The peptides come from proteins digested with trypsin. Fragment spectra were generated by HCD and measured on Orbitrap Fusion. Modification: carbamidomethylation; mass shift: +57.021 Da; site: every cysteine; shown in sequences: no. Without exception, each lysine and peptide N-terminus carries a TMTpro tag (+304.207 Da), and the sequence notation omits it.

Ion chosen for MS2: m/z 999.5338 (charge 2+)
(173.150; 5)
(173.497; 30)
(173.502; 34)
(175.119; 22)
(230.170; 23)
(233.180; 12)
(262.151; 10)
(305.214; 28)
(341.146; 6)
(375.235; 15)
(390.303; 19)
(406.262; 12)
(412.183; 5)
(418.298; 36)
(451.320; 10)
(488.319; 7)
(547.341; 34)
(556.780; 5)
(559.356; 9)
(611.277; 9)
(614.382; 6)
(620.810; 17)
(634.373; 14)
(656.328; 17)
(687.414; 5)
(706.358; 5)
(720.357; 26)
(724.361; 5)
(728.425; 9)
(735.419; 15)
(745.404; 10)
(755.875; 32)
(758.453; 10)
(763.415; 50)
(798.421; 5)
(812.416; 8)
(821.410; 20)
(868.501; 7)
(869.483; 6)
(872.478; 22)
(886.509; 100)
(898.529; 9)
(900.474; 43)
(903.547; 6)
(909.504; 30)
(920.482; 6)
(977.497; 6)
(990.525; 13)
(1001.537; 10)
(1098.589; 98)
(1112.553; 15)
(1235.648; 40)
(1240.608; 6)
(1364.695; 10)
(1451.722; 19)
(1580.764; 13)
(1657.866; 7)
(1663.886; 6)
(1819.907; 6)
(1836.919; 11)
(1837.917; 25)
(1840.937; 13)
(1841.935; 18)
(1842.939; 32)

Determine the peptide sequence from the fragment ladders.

Precursor record: m/z 999.5338 | charge 2+ | neutral mass 1997.053 Da.

y series | from C-terminus | start H2O + H+ (19.018):
y1 175.119: +156.101 = R
y2 262.151: +87.032 = S
y3 375.235: +113.084 = L/I
y4 488.319: +113.084 = L/I
y5 559.356: +71.037 = A
y6 687.414: +128.058 = Q
y7 758.453: +71.039 = A
y8 886.509: +128.056 = Q
y9 1001.537: +115.028 = D
y10 1098.589: +97.052 = P
y11 1235.648: +137.059 = H
y12 1364.695: +129.047 = E
y13 1451.722: +87.027 = S
y14 1580.764: +129.042 = E
How far from the last y ion to MH+? 417.30 = L/I with the terminal +304.21

b-ion ladder, read starting at the N-terminus, from a single proton (1.007):
b1 418.298: +417.291 = L/I with the terminal +304.21
b2 547.341: +129.043 = E
b3 634.373: +87.032 = S
b4 763.415: +129.042 = E
b5 900.474: +137.059 = H
b7 1112.553: +212.079 = perhaps D + P (order unknown)
b8 1240.608: +128.055 = Q

The peptide matched here is LESEHPDQAQAILSR; its mass is calculated as 1997.050 Da. The ladders do not distinguish L from I.

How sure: 99%
Interpreted peaks: [(175.119, "y1"), (262.151, "y2"), (305.214, "whole tag"), (341.146, "int. PDQ"), (375.235, "y3"), (390.303, "a1"), (412.183, "int. PDQA"), (418.298, "b1"), (488.319, "y4"), (547.341, "b2"), (556.780, "b7++"), (559.356, "y5"), (611.277, "int. PDQAQA"), (620.810, "b8++"), (634.373, "b3"), (656.328, "b9++"), (687.414, "y6"), (720.357, "b10++"), (735.419, "a4"), (745.404, "b4-H2O"), (755.875, "b11++"), (758.453, "y7"), (763.415, "b4"), (812.416, "b12++"), (868.501, "y8-H2O"), (869.483, "y8-NH3"), (872.478, "a5"), (886.509, "y8"), (900.474, "b5"), (990.525, "prec-H2O++"), (1001.537, "y9"), (1098.589, "y10"), (1112.553, "b7"), (1235.648, "y11"), (1240.608, "b8"), (1364.695, "y12"), (1451.722, "y13"), (1580.764, "y14")]